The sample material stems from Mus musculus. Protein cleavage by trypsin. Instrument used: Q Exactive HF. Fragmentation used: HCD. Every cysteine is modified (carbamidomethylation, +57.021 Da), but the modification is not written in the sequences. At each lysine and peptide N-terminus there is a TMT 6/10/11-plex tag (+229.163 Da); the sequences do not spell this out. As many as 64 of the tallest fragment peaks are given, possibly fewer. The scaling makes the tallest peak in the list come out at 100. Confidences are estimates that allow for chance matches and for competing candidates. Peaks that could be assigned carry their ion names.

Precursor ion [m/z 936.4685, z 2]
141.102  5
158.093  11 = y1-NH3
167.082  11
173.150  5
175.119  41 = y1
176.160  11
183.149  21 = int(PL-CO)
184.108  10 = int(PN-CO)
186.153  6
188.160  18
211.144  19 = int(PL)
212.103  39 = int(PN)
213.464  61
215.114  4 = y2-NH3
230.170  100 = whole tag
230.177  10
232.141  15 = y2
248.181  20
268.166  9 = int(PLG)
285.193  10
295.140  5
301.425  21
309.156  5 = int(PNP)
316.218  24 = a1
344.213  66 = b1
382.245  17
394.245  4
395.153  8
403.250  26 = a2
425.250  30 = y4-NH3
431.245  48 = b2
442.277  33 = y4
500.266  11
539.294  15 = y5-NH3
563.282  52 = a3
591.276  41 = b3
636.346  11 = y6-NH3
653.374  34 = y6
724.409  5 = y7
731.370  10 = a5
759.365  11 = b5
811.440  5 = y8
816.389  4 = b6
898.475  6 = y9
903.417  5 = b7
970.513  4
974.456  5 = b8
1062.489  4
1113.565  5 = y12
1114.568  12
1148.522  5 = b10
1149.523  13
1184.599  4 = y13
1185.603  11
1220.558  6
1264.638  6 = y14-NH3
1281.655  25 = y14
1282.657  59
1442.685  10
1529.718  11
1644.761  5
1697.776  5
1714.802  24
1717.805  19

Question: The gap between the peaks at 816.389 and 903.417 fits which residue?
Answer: Gap of 87.028 observed, consistent with residue mass 87.032 for serine (S).

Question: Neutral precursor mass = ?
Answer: By the relation M = (m/z − 1.00728) × 2, M is 1870.922 Da.

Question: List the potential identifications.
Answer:
1. NSCPAGSASSAPNPLGR (99%)

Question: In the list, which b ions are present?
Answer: b1, b2, b3, b5, b6, b7, b8 and b10.

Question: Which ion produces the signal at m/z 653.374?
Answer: What appears at m/z 653.374 is y6, namely the last 6 residues (PNPLGR), charge 1+.

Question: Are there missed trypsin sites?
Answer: There are none.